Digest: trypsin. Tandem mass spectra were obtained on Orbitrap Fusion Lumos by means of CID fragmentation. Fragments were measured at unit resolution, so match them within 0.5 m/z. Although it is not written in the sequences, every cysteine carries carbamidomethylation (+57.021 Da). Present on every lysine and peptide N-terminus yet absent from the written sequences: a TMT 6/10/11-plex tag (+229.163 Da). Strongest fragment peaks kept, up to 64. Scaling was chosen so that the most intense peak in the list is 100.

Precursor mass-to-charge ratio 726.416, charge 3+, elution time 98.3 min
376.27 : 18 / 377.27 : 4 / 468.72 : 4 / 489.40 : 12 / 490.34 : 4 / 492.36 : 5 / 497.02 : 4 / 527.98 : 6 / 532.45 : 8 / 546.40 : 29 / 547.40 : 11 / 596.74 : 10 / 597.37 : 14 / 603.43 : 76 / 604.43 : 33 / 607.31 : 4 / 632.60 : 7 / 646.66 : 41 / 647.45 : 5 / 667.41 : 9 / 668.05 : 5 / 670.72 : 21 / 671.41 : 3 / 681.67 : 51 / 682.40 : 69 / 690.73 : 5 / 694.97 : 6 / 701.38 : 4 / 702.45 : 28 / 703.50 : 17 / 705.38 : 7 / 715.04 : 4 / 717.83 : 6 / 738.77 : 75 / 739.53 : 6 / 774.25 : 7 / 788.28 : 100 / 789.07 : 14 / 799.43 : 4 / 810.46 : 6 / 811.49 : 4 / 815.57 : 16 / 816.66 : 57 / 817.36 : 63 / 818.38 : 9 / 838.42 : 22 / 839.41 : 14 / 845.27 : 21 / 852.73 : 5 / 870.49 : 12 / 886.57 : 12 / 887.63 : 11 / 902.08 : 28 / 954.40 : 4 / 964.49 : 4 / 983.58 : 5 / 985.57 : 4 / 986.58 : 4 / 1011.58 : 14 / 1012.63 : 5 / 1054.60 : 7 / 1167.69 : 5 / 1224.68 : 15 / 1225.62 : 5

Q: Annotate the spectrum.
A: y1 = 376.27; y1 M+1 = 377.27; y2 = 489.40; y2 M+1 = 490.34; b9²⁺ = 532.45; y3 = 546.40; y3 M+1 = 547.40; b10²⁺ = 596.74; y4 = 603.43; y4 M+1 = 604.43; b11²⁺ = 646.66; y12²⁺ = 670.72; b12²⁺ = 681.67; b5 = 701.38; y5 = 702.45; b13²⁺ or y13²⁺ = 738.77; b14²⁺ = 788.28; a6 = 810.46; y6 = 815.57; b15²⁺ = 816.66; b6 = 838.42; b6 M+1 = 839.41; b16²⁺ = 845.27; y16²⁺ = 852.73; y7 = 886.57; a8 = 964.49; y8 = 985.57; y10-H2O = 1167.69

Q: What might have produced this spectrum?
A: EDVAGHPGAEVALVGGLK - high

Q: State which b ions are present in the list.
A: b5, b6, b9, b10, b11, b12, b14, b15 and b16.

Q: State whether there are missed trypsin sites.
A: Missed cleavages: none.

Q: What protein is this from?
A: Protein angel homolog 2 (ANGEL2, Q5VTE6), residues 488 to 505.

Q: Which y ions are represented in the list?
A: y1, y2, y3, y4, y5, y6, y7, y8, y12 and y16.